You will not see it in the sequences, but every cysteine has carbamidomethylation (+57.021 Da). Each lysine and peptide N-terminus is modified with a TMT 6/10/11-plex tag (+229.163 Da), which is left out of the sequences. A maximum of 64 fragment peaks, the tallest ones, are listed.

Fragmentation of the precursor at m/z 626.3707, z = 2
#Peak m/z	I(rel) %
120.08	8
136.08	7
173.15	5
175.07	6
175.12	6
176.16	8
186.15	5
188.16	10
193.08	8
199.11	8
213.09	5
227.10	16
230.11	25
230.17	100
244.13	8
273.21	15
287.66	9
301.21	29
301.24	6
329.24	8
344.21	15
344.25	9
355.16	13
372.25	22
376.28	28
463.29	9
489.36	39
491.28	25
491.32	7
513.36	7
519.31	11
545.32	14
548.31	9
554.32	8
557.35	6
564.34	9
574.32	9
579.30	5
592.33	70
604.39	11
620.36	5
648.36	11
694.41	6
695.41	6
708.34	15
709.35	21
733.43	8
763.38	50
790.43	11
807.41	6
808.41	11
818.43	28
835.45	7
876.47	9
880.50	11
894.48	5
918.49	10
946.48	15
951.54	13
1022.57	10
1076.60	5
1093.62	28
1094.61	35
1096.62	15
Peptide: AAFEDLK
Conf.: secure
Molecular formula: C52[13C]8H96N10[15N]2O16
Calculated mass: 1250.7276 Da
Mass error: -0.6 ppm
Explained intensity: 40%
Backbone bonds with an ion: 6 of 6
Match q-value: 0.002
Protein: Fatty acid synthase subunit beta (FAS1, P07149)
Location: 1787-1793
Observed mass: 1250.727 Da
Fragment annotation: F immonium at 120.08 | intact tag at 230.17 | a1 at 273.21 | b1 at 301.21 | a2 at 344.25 | b2 at 372.25 | y1 at 376.28 | y2 at 489.36 | a3 at 491.32 | b3 at 519.31 | y3 at 604.39 | a4 at 620.36 | b4 at 648.36 | y4 at 733.43 | b5 at 763.38 | b6 at 876.47 | y5 at 880.50 | y6 at 951.54

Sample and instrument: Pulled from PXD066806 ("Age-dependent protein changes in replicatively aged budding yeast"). The sample was sourced from Saccharomyces cerevisiae. Recorded for this sample: strain: BY4743 (diploid); material: isolated nuclei. The digesting enzyme was trypsin. Analysis was carried out on Q Exactive.